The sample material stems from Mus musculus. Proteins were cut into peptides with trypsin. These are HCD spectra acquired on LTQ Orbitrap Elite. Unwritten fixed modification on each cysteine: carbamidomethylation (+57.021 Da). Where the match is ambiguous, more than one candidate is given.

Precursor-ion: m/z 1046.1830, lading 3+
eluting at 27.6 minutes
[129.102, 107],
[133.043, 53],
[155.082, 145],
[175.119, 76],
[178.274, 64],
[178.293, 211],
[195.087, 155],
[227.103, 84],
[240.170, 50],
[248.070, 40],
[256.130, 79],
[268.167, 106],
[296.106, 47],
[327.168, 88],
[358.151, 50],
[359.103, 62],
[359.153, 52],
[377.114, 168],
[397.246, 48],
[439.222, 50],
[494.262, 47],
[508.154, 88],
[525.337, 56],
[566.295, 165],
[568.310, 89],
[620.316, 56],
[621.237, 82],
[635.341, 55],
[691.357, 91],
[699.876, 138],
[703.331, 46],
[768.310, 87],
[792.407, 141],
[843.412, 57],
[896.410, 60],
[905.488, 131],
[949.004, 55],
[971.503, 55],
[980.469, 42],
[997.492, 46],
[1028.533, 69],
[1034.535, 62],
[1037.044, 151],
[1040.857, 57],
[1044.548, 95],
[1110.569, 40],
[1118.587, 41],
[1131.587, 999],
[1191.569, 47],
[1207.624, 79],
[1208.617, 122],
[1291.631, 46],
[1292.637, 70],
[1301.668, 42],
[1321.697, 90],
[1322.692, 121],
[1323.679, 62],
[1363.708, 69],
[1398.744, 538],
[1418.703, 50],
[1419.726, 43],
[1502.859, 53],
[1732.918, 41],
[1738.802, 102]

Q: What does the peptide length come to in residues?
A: Residue count: 28.

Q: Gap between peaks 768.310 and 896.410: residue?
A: gap=128.100; residue=lysine (K); residue mass=128.095

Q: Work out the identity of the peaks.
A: 175.12 is y1 +R; 620.32 is y5; 691.36 is y6 +A; 792.41 is y7 +T; 905.49 is y8 +L; 1034.54 is y9 +E; 1131.59 is y10 +P; 566.30 is y10++; 1398.74 is y13 +PGL; 699.88 is y13++; 248.07 is b2 +CS; 377.11 is b3 +E; 508.15 is b4 +M; 621.24 is b5 +L; 768.31 is b6 +F; 896.41 is b7 +K; 1292.64 is b11; 1738.80 is b15; 359.10 is b3-H2O; 133.04 is a1; 155.08 is PG internal; 227.10 is PE internal; 268.17 is PGL internal; 327.17 is TQP internal; 397.25 is PSLV internal; 494.26 is PGLPE internal

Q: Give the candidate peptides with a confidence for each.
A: CSEMLFKPSLVGCTQPGLPELTATCLAR, 0.99

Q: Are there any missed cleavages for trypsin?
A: Zero missed sites.